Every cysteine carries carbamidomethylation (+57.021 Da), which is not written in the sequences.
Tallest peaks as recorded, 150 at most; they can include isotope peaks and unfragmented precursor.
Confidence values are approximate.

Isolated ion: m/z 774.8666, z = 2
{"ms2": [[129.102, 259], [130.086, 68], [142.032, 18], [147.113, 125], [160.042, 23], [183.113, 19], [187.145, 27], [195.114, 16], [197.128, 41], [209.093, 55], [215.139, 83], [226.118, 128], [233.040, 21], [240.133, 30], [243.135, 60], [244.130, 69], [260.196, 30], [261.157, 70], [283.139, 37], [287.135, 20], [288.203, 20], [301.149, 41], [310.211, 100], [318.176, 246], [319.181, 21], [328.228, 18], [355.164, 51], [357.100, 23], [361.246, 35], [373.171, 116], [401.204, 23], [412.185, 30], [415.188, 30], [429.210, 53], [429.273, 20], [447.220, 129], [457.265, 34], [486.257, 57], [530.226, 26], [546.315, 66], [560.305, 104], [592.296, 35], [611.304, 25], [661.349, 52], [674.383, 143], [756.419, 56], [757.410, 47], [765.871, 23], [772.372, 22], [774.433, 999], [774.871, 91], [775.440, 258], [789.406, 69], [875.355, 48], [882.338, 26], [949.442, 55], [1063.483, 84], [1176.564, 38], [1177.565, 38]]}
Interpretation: DKELNCN[Deamidated]GAGQTIK
Probability: 99%
Lower-ranked matches: none
PTMs: deamidation on N7
Chemical formula: C62H105N19O25S
Precursor mass error: -4.1 ppm
Explained intensity: 36%
Bond coverage: 10 of 13
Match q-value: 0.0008
Source protein: Venom factor isoform X1 (LOC106592053, A0ABM3DZ83)
Position in protein: 1258-1271
Observed mass: 1547.719 Da
Stretches of unproven order: D1-K2, G8-A9, G10-Q11
Labelled peaks:
y1-H2O: 129.102
y1-NH3: 130.086
y1: 147.113
b2-H2O: 226.118
b2: 244.130
y2: 260.196
int. GQT: 287.135
b3-H2O: 355.164
y3: 361.246
b3: 373.171
b4: 486.257
y5: 546.315
y7: 674.383
parent-H2O^2: 765.871
y8-NH3: 772.372
parent^2: 774.871
y8: 789.406
b7: 875.355
y9: 949.442
y10: 1063.483
y11: 1176.564
y11 isotope: 1177.565

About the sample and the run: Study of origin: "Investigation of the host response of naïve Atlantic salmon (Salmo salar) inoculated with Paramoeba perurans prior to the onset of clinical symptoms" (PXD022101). Origin (species): Salmo salar. Experimental condition: material: blood serum. The digest was prepared with trypsin. Mass spectrometer: Q Exactive. Fragmentation method: HCD.